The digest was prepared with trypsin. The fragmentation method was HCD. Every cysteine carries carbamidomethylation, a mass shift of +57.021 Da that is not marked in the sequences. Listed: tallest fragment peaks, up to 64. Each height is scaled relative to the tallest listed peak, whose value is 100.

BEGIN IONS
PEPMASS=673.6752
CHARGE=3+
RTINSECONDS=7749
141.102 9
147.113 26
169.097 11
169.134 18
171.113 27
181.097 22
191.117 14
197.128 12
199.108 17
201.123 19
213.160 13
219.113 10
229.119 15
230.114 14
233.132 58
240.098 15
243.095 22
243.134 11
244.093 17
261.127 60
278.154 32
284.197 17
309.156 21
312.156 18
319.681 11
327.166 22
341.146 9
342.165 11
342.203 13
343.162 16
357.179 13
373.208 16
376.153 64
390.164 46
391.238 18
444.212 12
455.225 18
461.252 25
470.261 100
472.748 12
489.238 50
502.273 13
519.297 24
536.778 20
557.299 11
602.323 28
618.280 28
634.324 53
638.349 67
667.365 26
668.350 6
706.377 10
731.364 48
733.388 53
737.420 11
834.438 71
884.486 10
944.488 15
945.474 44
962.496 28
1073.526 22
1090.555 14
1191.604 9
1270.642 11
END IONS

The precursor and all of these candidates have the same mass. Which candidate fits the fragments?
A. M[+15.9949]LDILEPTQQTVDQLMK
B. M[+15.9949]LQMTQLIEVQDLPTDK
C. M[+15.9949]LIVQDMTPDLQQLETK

Which one? A, M[+15.9949]LDILEPTQQTVDQLMK. Matching the b and y ions to the spectrum gives 15 for A, 2 for B and 2 for C.

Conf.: 0.99
Interpreted peaks:
- y7, 834.438
- b3, 376.153
- b2, 261.127
- a2, 233.132
- y5, 634.324
- y6, 733.388
- b4, 489.238
- b6, 731.364
- y8-NH3, 945.474
- y2, 278.154
- y8, 962.496
- b5, 602.323
- internal PT-CO, 171.113
- y1, 147.113
- b6-CH4SO, 667.365
- y4, 519.297
- internal PT-H2O, 181.097
- y9-NH3, 1073.526
- internal PTQ, 327.166
- internal PTQ-H2O, 309.156
- y9-H2O^2, 536.778
- internal TV, 201.123
- y3, 391.238
- b3-CH4SO, 312.156
- internal PTQQ, 455.225
- internal PT, 199.108
- internal DQ, 244.093
- internal VDQ, 343.162
- internal LD, 229.119
- y8-H2O, 944.488
- internal TQ, 230.114
- y9, 1090.555
- internal LDI, 342.203
- internal DQL, 357.179
- y4-NH3, 502.273
- internal QTVD, 444.212
- b2-CH4SO, 197.128
- y8-H2O^2, 472.748
- internal LE, 243.134
- y11-H2O, 1270.642
- y10, 1191.604